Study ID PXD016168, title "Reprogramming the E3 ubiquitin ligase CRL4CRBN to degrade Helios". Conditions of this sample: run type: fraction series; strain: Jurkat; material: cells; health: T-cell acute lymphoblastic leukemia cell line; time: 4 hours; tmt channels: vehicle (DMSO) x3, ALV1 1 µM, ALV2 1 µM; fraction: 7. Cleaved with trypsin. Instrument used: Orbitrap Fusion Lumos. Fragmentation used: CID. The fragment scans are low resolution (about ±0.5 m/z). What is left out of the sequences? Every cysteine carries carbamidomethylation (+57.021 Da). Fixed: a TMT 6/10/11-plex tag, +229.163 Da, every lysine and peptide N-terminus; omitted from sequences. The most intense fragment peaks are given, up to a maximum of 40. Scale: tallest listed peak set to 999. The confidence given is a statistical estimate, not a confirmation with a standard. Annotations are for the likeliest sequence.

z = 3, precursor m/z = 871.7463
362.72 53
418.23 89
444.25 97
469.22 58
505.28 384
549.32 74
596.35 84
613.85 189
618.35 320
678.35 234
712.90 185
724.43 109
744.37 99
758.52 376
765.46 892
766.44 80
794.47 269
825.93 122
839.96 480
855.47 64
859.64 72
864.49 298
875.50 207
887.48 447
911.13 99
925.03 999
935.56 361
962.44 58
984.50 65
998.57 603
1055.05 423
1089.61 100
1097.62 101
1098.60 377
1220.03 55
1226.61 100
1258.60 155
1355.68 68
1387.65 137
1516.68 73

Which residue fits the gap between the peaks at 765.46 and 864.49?
The spacing of 99.03 matches valine (V), whose residue mass is 99.07.

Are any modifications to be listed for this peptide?
The answer is no.

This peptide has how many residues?
19 residues long.

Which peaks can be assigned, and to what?
418.23 = y(3) +NER; 505.28 = y(4) +S; 618.35 = y(5) +I; 765.46 = y(6) +F; 864.49 = y(7) +V; 935.56 = y(8) +A; 1258.60 = y(10) +CY; 1387.65 = y(11) +E; 1516.68 = y(12) +E; 596.35 = b(3) +NHD; 724.43 = b(4) +Q; 362.72 = b(4)++; 887.48 = b(5) +Y; 444.25 = b(5)++; 984.50 = b(6) +P; 1097.62 = b(7) +L; 549.32 = b(7)++; 1226.61 = b(8) +E; 613.85 = b(8)++; 1355.68 = b(9) +E; 678.35 = b(9)++; 758.52 = b(10)++ +C; 839.96 = b(11)++ +Y; 875.50 = b(12)++ +A; 925.03 = b(13)++ +V; 998.57 = b(14)++ +F; 1055.05 = b(15)++ +I; 1220.03 = b(18)++ +SNE; 1089.61 = b(16)-H2O++; 1098.60 = y(9) or b(16)++; 766.44 = y(6) iso1

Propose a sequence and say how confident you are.
NHDQYPLEECYAVFISNER
Estimated probability: 0.99

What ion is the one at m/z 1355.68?
For m/z 1355.68, the assignment is b(9): the first 9 residues (NHDQYPLEE), charge 1+.